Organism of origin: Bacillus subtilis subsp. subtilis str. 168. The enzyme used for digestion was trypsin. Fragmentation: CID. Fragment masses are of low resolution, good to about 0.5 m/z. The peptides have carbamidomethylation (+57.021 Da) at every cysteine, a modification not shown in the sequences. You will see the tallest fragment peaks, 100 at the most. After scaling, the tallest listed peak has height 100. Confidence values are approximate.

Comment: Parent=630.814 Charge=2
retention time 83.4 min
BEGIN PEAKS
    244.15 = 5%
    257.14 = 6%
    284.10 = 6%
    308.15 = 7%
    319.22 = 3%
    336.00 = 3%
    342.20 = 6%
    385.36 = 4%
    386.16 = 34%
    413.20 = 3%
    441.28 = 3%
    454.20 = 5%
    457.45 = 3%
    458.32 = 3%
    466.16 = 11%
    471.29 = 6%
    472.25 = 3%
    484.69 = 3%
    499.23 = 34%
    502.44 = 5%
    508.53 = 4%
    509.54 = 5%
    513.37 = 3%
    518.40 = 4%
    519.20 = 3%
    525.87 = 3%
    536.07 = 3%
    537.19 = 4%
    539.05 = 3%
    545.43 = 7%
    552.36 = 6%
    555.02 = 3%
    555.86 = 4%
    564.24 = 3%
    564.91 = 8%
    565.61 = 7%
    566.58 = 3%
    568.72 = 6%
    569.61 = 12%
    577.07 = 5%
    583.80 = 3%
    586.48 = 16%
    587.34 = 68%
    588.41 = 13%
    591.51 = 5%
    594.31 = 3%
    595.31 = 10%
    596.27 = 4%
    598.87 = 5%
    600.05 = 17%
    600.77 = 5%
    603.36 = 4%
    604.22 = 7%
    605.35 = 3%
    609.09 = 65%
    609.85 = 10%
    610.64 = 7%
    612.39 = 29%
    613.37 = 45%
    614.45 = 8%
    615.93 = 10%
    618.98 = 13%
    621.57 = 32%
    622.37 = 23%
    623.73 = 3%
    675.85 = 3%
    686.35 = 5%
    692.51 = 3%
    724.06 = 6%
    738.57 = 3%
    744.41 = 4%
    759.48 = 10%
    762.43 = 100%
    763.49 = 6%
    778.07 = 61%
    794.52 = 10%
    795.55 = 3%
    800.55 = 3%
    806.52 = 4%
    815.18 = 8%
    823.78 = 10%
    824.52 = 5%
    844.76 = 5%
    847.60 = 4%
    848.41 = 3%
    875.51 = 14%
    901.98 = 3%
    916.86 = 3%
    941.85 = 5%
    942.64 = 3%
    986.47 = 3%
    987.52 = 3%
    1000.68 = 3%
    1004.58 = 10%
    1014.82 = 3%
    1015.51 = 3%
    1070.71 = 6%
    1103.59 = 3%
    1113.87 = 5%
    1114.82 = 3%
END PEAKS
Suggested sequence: (+43.01)-NVEIPQDFQK
Posterior probability: 90%
Share of listed intensity explained: 26%
From protein: SPbeta prophage-derived pesticidal crystal protein-like YokG (yokG, O32000)
Species: Bacillus subtilis
Peak identities: 762.43 = y6+; 499.23 = b4+; 386.16 = b3+; 621.57 = p-H2O++; 875.51 = y7+; 1004.58 = y8+; 257.14 = b2+; 763.49 = y6+ M+1; 471.29 = a4+; 744.41 = y6-H2O+; 1103.59 = y9+